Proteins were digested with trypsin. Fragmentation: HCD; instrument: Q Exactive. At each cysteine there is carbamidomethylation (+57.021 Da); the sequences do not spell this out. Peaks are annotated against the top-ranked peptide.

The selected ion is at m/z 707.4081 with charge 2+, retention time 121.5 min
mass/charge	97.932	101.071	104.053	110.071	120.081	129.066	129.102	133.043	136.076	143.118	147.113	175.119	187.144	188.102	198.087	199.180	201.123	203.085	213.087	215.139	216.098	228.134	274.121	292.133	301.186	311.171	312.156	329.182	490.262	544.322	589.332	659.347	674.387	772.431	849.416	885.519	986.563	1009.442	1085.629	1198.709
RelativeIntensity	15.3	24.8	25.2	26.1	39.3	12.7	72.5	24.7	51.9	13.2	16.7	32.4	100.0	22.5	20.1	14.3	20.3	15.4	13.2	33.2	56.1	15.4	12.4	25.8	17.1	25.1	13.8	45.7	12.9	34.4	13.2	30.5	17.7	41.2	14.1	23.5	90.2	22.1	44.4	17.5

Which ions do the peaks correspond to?
175.119: y1, 544.322: y4, 659.347: y5, 772.431: y6, 885.519: y7, 986.563: y8, 1085.629: y9, 1198.709: y10, 216.098: b2, 329.182: b3, 198.087: b2-H2O, 311.171: b3-H2O, 312.156: b3-NH3, 188.102: a2, 301.186: a3, 187.144: internal TL-CO, 201.123: internal VT, 215.139: internal TL, 101.071: imm Q

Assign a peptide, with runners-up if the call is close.
1. NTLVTLLDQLQR | very high

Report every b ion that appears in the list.
b2 and b3.